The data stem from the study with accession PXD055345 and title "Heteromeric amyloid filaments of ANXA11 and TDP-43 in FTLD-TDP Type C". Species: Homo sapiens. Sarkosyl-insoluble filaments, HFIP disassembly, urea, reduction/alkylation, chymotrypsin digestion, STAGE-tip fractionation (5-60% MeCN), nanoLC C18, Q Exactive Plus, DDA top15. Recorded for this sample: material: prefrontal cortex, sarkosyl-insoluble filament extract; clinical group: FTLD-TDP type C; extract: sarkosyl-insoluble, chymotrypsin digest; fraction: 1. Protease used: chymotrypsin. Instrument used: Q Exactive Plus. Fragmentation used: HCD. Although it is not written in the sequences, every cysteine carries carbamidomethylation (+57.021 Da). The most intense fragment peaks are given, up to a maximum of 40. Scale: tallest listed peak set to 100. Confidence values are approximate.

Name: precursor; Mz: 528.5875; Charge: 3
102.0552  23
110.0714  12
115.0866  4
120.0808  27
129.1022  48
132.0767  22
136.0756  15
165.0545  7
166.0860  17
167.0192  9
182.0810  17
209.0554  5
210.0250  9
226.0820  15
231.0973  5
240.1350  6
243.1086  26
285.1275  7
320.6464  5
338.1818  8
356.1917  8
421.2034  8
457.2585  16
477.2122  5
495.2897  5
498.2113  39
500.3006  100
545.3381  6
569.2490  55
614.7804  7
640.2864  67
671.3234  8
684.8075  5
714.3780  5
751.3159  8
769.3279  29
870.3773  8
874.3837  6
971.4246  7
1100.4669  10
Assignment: NQLKETTEAACRY (99%)
Monoisotopic mass: 1582.7410 Da; Intensity explained: 54%; Bonds covered: 11 of 12; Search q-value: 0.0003; Protein match: Glutathione S-transferase kappa 1 (GSTK1, Q9Y2Q3); Location: 166-178; Cleavage: one end was not made by the enzyme
Annotation: 102.0552 imm. E; 136.0756 imm. Y; 182.0810 y1; 226.0820 b2-NH3; 231.0973 internal-ET; 243.1086 b2; 285.1275 y4^2; 320.6464 y5^2; 338.1818 y2; 356.1917 b3; 477.2122 y8-H2O^2; 498.2113 y3; 569.2490 y4; 614.7804 y10^2; 640.2864 y5; 671.3234 y11^2; 714.3780 b6; 751.3159 y6-H2O; 769.3279 y6; 870.3773 y7; 971.4246 y8; 1100.4669 y9